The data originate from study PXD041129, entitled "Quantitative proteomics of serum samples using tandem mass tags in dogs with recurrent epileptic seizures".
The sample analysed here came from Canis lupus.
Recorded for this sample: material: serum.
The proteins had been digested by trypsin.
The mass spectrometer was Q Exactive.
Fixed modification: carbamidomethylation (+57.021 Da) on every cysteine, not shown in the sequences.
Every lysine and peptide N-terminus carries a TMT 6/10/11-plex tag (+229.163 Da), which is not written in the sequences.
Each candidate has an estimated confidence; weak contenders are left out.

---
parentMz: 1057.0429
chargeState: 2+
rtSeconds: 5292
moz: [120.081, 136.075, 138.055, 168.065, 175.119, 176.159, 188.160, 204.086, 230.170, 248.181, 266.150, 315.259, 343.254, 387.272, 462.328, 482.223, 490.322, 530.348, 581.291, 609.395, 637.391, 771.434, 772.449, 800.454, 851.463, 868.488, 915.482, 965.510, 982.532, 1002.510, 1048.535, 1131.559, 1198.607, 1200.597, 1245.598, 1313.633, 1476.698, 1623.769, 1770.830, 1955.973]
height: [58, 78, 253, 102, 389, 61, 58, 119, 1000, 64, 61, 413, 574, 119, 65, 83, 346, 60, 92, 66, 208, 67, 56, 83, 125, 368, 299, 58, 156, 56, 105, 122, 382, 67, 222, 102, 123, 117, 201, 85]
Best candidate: IFFYDSENPPASEVIR
Reliability: confident, 99%
PTMs: only the fixed ones
Calculated monoisotopic mass: 2112.0731 Da
Explained intensity: 87%
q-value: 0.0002
From protein: Paraoxonase (PON1, A0A8C0NUH5)
Protein positions: 291-306
Interpreted peaks: 120.081 F immonium, 136.075 Y immonium, 175.119 y1, 230.170 cleaved tag, 266.150 internal-PPA, 315.259 a1, 343.254 b1, 387.272 y3, 462.328 a2, 482.223 internal-PPASE, 490.322 b2, 581.291 internal-PPASEV, 609.395 a3, 637.391 b3, 771.434 y7, 800.454 b4, 851.463 y8-NH3, 868.488 y8, 915.482 b5, 965.510 y9-NH3, 982.532 y9, 1002.510 b6, 1048.535 precursor-NH3++, 1131.559 b7, 1198.607 y11, 1245.598 b8, 1313.633 y12, 1476.698 y13, 1623.769 y14, 1770.830 y15